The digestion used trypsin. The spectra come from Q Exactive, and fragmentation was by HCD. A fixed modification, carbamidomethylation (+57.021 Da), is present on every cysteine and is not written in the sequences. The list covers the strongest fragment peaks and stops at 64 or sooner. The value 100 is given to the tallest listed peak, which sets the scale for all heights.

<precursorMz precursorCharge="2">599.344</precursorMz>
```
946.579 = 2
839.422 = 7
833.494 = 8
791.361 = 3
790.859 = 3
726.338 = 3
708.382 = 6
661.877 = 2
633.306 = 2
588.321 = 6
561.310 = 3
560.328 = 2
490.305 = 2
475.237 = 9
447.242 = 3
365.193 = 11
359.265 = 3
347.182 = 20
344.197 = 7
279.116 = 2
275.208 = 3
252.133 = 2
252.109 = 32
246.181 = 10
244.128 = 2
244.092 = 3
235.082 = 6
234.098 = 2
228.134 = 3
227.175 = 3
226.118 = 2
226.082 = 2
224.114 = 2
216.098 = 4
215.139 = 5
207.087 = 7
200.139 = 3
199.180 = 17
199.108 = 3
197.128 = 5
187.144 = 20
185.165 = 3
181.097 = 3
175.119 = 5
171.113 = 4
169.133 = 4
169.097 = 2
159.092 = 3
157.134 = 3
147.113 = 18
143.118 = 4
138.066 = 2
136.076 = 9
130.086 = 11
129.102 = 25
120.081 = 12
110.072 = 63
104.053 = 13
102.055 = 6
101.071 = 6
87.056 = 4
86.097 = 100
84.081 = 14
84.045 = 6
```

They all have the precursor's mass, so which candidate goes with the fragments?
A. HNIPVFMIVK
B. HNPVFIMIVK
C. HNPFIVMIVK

Option A, HNIPVFMIVK.

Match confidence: near certain, 99%
Assignments: 147.113 = y1 +K | 246.181 = y2 +V | 359.265 = y3 +I | 490.305 = y4 +M | 833.494 = y7 +PVF | 946.579 = y8 +I | 252.109 = b2 +HN | 365.193 = b3 +I | 561.310 = b5 +PV | 708.382 = b6 +F | 839.422 = b7 +M | 129.102 = y1-18 | 130.086 = y1-17 | 234.098 = b2-18 | 235.082 = b2-17 | 347.182 = b3-18 | 224.114 = a2 | 169.133 = internal-PV-28 | 197.128 = internal-PV | 200.139 = internal-NI-28 | 228.134 = internal-NI | 279.116 = internal-FM | 344.197 = internal-PVF | 475.237 = internal-PVFM | 588.321 = internal-PVFMI | 84.081 = imm K-17 | 86.097 = imm L/I | 87.056 = imm N | 104.053 = imm M | 110.072 = imm H | 120.081 = imm F